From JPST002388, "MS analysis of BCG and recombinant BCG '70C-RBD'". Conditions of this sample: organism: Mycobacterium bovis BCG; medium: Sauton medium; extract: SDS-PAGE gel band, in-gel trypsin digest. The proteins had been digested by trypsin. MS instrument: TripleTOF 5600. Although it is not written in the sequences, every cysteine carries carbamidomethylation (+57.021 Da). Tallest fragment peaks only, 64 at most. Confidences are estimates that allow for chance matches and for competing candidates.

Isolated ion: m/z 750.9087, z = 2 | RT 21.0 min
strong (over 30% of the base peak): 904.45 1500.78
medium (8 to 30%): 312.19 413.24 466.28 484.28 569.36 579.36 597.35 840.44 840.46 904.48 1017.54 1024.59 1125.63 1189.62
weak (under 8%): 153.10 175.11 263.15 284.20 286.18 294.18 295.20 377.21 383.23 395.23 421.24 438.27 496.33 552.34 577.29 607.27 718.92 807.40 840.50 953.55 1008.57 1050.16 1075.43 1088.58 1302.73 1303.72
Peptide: TPITALPTELAAM(ox)R
Estimated probability: 0.90
Mods: oxidation on M13
Precursor mass error: +0.7 ppm
Matched intensity: 49%
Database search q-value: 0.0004
Order not shown by the fragments: T1-P2, T8-R14
Peak annotations: {"807.40": "y7", "904.45": "y8", "1017.54": "y9", "1088.58": "y10", "1189.62": "y11", "1302.73": "y12", "312.19": "b3", "413.24": "b4", "484.28": "b5", "597.35": "b6", "1125.63": "y11-CH4SO", "294.18": "b3-H2O", "395.23": "b4-H2O", "466.28": "b5-H2O", "579.36": "b6-H2O", "284.20": "a3", "569.36": "a6", "286.18": "int ITA", "383.23": "int PITA"}